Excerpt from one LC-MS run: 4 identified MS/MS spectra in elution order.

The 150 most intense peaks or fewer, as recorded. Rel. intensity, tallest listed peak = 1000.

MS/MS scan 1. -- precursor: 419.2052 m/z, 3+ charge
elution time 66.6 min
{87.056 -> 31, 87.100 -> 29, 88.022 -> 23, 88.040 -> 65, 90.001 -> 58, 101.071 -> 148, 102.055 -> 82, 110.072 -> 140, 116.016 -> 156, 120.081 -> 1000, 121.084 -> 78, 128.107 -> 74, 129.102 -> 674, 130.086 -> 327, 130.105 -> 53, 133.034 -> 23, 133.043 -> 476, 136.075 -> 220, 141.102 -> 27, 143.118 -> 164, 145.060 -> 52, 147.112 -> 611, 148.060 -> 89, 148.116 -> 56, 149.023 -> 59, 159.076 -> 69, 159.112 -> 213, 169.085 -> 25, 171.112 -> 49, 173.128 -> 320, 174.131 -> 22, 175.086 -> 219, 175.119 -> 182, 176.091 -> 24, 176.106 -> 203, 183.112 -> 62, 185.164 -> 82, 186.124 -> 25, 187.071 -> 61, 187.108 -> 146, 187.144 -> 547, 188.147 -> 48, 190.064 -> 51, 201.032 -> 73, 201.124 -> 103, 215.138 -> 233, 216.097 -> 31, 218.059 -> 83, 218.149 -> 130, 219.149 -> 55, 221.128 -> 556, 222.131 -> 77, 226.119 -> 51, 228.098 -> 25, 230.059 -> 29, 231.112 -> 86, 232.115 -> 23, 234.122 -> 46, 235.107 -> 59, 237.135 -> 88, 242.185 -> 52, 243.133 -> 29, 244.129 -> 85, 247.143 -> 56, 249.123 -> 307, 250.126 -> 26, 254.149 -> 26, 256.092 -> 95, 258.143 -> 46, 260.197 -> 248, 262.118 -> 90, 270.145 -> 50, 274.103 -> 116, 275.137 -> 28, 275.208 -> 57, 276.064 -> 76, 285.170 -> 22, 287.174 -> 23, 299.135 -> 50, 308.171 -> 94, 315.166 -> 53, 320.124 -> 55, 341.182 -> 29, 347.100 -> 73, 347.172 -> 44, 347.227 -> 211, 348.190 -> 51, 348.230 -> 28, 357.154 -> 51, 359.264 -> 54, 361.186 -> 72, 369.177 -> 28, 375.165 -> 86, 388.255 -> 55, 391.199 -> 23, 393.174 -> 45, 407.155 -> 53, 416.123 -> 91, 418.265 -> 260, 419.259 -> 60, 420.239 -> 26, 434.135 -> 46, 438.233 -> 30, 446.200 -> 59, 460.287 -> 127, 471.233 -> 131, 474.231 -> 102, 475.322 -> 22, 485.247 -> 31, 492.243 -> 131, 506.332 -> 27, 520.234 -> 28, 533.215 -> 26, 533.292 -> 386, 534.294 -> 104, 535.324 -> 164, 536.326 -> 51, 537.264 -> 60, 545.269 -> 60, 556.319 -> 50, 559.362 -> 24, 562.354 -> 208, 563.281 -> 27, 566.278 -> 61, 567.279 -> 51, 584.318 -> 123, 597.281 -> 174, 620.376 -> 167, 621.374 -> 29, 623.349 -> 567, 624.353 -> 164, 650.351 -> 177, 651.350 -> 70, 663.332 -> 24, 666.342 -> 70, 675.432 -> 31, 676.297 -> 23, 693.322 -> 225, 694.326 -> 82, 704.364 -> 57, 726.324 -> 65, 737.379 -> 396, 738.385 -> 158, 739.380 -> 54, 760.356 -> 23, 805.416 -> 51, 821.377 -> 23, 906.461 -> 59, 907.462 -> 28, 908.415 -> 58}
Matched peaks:
147.112  y1
260.197  y2
347.227  y3
533.292  y5
693.322  y6
821.377  y8
908.415  y9
249.123  b2
348.190  b3
492.243  b5
563.281  b6
129.102  y1-H2O
130.086  y1-NH3
242.185  y2-H2O
201.124  y4-NH3^2
258.143  y5-H2O^2
676.297  y6-NH3
446.200  y9-NH3^2
231.112  b2-H2O
474.231  b5-H2O
545.269  b6-H2O
221.128  a2
216.097  internal SGA
226.119  internal VSG-H2O
244.129  internal VSG
256.092  internal DAS-H2O
274.103  internal DAS
315.166  internal VSGA
347.100  internal AC(cam)D
391.199  internal FVSG
434.135  internal C(cam)DAS
88.040  immonium D
120.081  immonium F
133.043  immonium C(cam)
121.084  immonium F isotope
130.105  y1-H2O isotope
148.116  y1 isotope
222.131  a2 isotope
232.115  b2-H2O isotope
250.126  b2 isotope
348.230  y3 isotope
534.294  y5 isotope
694.326  y6 isotope
Best candidate: TFVSGAC(cam)DASIK (confident)
Precursor error: +1.9 ppm | Source protein: Guanine nucleotide-binding protein G(I)/G(S)/G(T) subunit beta-2 (Gnb2, P62880)

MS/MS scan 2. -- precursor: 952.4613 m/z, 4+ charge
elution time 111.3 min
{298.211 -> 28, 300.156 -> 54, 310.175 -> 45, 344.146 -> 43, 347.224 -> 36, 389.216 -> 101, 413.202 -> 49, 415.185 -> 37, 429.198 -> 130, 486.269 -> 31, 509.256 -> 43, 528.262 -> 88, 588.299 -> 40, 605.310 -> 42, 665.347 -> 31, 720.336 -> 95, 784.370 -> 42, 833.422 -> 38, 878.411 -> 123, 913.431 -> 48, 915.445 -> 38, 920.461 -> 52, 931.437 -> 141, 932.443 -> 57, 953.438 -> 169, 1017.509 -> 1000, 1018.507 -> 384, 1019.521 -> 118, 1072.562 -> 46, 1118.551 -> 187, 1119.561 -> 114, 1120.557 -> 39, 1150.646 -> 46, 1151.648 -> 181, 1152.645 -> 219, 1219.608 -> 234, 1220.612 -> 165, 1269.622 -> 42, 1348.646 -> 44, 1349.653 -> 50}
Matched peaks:
347.224  y3
605.310  y5
720.336  y6
833.422  y7
920.461  y8
1017.509  y9
509.256  y9^2
1118.551  y10
1219.608  y11
1348.646  y12
300.156  b3
429.198  b4
528.262  b5
931.437  b9
588.299  y5-NH3
913.431  b9-H2O
1269.622  precursor^3
344.146  internal DEV
389.216  internal PPPP
413.202  internal PSLD
486.269  internal PPPPP
932.443  b9 isotope
1018.507  y9 isotope
1119.561  y10 isotope
1120.557  y10 2nd isotope
1220.612  y11 isotope
1349.653  y12 isotope
Best candidate: ALDEVTSSQPPPPPPPPPPTQEAQETTPSLDEELSK (probable)
Precursor error: -6.8 ppm | Source protein: Drebrin (Dbn1, Q9QXS6)

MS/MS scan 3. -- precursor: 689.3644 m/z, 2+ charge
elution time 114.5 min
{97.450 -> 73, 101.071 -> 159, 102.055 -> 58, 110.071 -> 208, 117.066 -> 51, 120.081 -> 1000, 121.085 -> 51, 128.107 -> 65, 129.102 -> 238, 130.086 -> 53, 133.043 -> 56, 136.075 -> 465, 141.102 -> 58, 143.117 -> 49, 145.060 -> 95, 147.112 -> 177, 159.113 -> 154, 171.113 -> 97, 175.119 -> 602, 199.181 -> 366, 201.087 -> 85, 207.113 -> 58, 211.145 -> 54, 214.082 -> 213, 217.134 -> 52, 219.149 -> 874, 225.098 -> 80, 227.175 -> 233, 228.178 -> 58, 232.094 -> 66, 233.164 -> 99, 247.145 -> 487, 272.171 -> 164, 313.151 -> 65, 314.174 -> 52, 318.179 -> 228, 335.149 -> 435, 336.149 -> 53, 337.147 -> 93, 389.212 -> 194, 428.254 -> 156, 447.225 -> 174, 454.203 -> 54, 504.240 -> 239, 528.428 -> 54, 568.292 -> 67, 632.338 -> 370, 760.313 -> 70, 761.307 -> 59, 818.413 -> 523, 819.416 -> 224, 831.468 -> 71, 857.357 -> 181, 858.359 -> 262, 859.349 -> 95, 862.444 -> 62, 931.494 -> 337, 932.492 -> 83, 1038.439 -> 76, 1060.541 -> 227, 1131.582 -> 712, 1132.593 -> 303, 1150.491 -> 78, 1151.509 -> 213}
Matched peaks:
175.119  y1
389.212  y3
504.240  y4
632.338  y5
818.413  y6
931.494  y7
1060.541  y8
1131.582  y9
247.145  b2
318.179  b3
447.225  b4
219.149  a2
143.117  internal VA-CO
171.113  internal VA
201.087  internal AE
102.055  immonium E
120.081  immonium F
121.085  immonium F isotope
819.416  y6 isotope
932.492  y7 isotope
1132.593  y9 isotope
Best candidate: FVAELWKDVDR (confident)
Precursor error: +3.9 ppm | Source protein: Myosin-10 (Myh10, Q61879)

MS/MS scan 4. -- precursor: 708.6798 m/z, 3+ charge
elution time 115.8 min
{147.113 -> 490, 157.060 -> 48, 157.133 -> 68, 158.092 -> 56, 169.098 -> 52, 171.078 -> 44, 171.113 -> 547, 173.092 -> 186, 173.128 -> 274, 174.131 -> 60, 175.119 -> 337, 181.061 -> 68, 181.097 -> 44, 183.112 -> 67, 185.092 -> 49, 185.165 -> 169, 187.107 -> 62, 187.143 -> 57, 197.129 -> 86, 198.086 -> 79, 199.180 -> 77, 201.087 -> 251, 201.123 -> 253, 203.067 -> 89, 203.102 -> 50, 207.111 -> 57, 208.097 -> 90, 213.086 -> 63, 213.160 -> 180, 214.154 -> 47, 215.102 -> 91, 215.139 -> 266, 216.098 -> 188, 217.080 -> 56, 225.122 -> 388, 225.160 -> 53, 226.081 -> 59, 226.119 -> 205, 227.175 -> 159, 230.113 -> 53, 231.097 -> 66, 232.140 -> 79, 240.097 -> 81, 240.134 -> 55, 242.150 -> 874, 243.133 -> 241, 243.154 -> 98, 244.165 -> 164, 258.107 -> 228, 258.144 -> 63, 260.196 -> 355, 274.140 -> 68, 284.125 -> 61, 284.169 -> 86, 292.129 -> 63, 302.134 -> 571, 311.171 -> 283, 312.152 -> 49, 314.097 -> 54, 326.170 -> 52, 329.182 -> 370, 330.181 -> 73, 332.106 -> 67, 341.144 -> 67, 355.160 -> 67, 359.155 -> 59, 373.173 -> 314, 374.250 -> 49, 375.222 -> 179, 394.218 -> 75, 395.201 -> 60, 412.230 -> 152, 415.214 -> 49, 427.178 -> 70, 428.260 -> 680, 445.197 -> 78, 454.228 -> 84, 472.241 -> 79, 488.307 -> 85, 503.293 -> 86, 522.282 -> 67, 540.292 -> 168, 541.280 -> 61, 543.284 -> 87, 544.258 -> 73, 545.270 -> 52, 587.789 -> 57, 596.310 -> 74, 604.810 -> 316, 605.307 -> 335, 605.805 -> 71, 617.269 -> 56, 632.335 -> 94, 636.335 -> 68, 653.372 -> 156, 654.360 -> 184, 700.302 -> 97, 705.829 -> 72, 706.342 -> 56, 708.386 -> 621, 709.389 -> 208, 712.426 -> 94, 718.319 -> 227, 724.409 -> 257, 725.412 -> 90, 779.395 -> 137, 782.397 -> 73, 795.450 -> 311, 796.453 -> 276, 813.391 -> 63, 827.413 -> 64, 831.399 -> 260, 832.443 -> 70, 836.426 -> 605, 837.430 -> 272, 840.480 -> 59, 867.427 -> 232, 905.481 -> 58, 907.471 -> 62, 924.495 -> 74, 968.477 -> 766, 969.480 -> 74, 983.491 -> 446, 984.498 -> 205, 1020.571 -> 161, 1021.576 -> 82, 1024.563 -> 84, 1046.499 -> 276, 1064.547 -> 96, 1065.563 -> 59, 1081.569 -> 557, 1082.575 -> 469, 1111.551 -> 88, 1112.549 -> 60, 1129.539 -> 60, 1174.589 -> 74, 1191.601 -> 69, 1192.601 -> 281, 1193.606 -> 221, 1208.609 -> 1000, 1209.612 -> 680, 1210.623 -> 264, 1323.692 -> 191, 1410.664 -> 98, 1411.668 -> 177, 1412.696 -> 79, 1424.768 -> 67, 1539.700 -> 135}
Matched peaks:
175.119  y1
374.250  y3
503.293  y4
632.335  y5
779.395  y6
836.426  y7
983.491  y8
1111.551  y9
1208.609  y10
604.810  y10^2
1410.664  y12
705.829  y12^2
1539.700  y13
171.113  b2
258.144  b3
373.173  b4
472.241  b5
158.092  y1-NH3
867.427  y15-H2O^2
240.134  b3-H2O
355.160  b4-H2O
454.228  b5-H2O
284.125  internal VSD-H2O
302.134  internal VSD
314.097  internal ESD-H2O
332.106  internal ESD
341.144  internal DPQ
605.307  y10^2 isotope
605.805  y10^2 2nd isotope
837.430  y7 isotope
984.498  y8 isotope
1112.549  y9 isotope
1209.612  y10 isotope
1210.623  y10 2nd isotope
Best candidate: AVSDVLESDPQFGFEEAKR (confident)
Precursor error: +0.2 ppm | Source protein: 4'-phosphopantetheine phosphatase (Pank4, Q80YV4)
Likely co-fragmented peptide: LQSIQETLQGTQAALQQHK, charge 3, m/z 708.05; its peaks: y1 147.113, b2 242.150, y2 284.169, b3 329.182, y3 412.230, y4 540.292, y5 653.372, y6 724.409, y7 795.450, y10 1081.569

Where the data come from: The biological material was derived from Mus musculus. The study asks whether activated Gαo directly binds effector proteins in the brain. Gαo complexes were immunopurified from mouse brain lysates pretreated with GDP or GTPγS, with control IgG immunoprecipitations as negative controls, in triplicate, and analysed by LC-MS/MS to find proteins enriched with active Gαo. Experimental condition: material: whole brain lysate immunoprecipitate; treatment: anti-Gαo IP, GDP; dose: 100 µM nucleotide; extract: gel plug in-gel tryptic digest. The peptides result from digestion with trypsin. Recorded on Q Exactive Plus.